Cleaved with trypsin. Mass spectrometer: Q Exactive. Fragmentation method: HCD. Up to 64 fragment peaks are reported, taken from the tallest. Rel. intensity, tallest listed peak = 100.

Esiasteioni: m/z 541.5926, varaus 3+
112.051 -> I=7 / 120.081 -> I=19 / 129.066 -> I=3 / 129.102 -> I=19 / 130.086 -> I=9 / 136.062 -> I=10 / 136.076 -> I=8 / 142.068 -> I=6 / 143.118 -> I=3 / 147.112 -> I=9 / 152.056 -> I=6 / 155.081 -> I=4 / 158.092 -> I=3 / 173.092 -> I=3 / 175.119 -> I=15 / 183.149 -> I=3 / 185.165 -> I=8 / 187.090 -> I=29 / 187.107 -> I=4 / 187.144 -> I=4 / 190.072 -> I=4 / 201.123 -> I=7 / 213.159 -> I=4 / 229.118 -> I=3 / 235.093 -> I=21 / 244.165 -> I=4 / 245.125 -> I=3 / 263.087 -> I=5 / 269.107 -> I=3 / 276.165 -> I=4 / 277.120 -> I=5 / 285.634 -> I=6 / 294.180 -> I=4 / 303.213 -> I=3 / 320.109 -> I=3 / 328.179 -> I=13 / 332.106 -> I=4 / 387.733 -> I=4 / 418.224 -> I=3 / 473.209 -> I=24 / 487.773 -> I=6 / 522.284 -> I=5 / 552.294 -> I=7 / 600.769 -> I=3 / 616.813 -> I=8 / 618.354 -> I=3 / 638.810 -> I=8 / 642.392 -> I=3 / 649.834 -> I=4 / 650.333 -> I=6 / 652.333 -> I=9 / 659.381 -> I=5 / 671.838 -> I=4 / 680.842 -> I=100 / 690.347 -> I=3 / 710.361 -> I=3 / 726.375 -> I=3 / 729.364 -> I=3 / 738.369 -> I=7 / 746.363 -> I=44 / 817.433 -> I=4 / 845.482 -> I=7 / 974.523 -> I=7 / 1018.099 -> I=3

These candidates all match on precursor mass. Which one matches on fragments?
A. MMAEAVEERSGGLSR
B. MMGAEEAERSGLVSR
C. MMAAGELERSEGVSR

B, sequence MMGAEEAERSGLVSR.

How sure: very high
Ion assignments: 680.842 [y13++] | 746.363 [y14++] | 235.093 [a2] | 175.119 [y1] | 652.333 [y12++] | 616.813 [y11++] | 185.165 [int. LV-CO] | 552.294 [y10++] | 487.773 [y9++] | 263.087 [b2] | 387.733 [y7++] | 187.107 [int. VS] | 213.159 [int. LV] | 671.838 [y13-H2O++] | 618.354 [y6] | 320.109 [b3] | 129.066 [int. GA] | 158.092 [y1-NH3] | 245.125 [y2-NH3]